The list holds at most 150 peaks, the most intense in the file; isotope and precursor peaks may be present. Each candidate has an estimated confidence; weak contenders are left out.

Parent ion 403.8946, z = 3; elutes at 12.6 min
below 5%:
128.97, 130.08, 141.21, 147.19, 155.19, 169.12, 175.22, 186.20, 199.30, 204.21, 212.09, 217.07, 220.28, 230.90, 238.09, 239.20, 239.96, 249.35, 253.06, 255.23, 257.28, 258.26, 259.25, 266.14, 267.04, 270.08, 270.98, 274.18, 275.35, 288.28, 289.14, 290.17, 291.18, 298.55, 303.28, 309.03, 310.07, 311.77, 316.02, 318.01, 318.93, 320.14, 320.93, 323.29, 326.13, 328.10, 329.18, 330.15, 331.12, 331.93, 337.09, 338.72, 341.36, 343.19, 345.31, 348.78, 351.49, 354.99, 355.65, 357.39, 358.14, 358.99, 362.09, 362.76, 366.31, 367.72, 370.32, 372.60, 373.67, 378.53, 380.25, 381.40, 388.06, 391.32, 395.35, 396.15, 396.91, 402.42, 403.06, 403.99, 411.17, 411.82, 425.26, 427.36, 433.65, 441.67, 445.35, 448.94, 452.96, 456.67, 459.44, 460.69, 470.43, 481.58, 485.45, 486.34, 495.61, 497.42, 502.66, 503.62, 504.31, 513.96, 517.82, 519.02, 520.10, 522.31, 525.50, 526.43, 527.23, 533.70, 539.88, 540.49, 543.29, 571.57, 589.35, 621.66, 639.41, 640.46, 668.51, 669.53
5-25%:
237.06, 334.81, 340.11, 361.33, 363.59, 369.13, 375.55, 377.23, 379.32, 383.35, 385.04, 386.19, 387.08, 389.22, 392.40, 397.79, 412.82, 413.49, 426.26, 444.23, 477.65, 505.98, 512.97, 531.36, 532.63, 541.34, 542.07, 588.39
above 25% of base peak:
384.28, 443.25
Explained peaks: 531.36: y4, 334.81: y5^2 +H, 512.97: y9^2, 443.25: b4, 542.07: b5 +V, 426.26: b4-17, 384.28: y6^2 or y3-18, 427.36: b4-17 M+1, 444.23: b4 M+1
Proposed peptide: (+57.02)-KAADVHEVRK [doubtful, 35%] / K(+57.02)AADVHEVRK [doubtful, 15%] / KAADVH(+57.02)EVRK [doubtful, 10%] / KAAD(+57.02)VHEVRK [doubtful, 10%]
The fragments leave the site open.
Measured neutral mass: 1208.662 Da

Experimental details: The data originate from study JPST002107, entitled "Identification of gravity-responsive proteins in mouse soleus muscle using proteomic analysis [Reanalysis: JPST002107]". The specimen is from Mus musculus. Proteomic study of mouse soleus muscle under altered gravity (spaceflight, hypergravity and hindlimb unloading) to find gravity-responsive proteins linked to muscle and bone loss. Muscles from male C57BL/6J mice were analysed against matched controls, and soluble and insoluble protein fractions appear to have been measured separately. Digest: trypsin. Instrument: LTQ Orbitrap Elite; fragmentation: CID. Fragments were measured at unit resolution, so match them within 0.5 m/z.